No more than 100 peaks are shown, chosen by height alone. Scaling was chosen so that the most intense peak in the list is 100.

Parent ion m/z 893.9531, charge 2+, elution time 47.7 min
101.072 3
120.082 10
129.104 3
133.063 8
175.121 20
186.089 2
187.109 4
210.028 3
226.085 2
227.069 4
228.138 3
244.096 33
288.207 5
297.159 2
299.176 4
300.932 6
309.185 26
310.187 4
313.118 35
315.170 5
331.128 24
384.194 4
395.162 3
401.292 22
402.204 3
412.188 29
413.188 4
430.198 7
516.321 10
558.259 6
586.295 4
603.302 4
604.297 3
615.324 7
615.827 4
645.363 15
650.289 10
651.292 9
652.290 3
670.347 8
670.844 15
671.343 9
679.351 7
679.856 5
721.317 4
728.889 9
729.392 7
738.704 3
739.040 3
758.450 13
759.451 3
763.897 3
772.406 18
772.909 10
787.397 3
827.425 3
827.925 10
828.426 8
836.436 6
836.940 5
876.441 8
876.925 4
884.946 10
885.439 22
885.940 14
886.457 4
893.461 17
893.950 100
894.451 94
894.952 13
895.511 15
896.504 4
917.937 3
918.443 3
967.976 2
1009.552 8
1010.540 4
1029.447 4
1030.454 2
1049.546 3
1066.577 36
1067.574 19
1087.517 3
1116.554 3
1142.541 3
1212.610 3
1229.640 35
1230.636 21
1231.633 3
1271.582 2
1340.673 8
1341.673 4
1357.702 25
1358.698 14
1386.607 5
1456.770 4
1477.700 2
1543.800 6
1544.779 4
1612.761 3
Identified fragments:
y(1) +R: 175.121
y(2) +I: 288.207
y(3) +L: 401.292
y(4) +D: 516.321
y(5) +E: 645.363
y(6) +I: 758.450
y(8) +NH: 1009.552
y(9) +G: 1066.577
y(10) +Y: 1229.640
y(10)++: 615.324
y(11) +Q: 1357.702
y(11)++: 679.351
y(12) +V: 1456.770
y(12)++: 728.889
y(13) +S: 1543.800
y(13)++: 772.406
y(14)++ +Q: 836.436
b(2) +DQ: 244.096
b(3) +S: 331.128
b(4) +V: 430.198
b(5) +Q: 558.259
b(6) +Y: 721.317
b(9) +GNH: 1029.447
b(10) +I: 1142.541
b(11) +E: 1271.582
b(12) +D: 1386.607
y(9)-NH3: 1049.546
y(10)-NH3: 1212.610
y(11)-NH3: 1340.673
y(11)-H2O++: 670.347
y(11)-NH3++: 670.844
y(13)-NH3++: 763.897
y(14)-H2O++: 827.425
y(14)-NH3++: 827.925
b(2)-H2O: 226.085
b(2)-NH3: 227.069
b(3)-H2O: 313.118
b(4)-H2O: 412.188
a(4): 402.204
precursor-H2O++: 884.946
precursor-NH3++: 885.439
precursor++: 893.950
internal-SV: 187.109
internal-VQ: 228.138
internal-QSV-H2O: 297.159
internal-QSV: 315.170
Imm-Q: 101.072
b(4)-H2O iso1: 413.188
y(10)++ iso1: 615.827
y(11)-NH3++ iso1: 671.343
y(11)++ iso1: 679.856
y(12)++ iso1: 729.392
y(6) iso1: 759.451
y(13)++ iso1: 772.909
y(14)-NH3++ iso1: 828.426
y(14)++ iso1: 836.940
precursor-NH3++ iso1: 885.940
precursor++ iso1: 894.451
precursor++ iso2: 894.952
b(9) iso1: 1030.454
y(9) iso1: 1067.574
y(10) iso1: 1230.636
y(10) iso2: 1231.633
y(11)-NH3 iso1: 1341.673
y(11) iso1: 1358.698
Leading candidate: DQSVQYGNHIEDLIR
Certainty: almost certain, 99%
Chemical formula: C76H119N23O27
Calculated mass: 1785.8646 Da
Mass error: +15.1 ppm
Bond coverage: 13 of 14
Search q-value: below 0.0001
Order taken from the database: N8-H9

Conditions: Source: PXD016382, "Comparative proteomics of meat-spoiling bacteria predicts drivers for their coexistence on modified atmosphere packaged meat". The sample: material: bacterial cells; medium: meat simulation medium; time: exponential growth phase. Digest: trypsin. The spectra come from Q Exactive HF-X, and fragmentation was by HCD.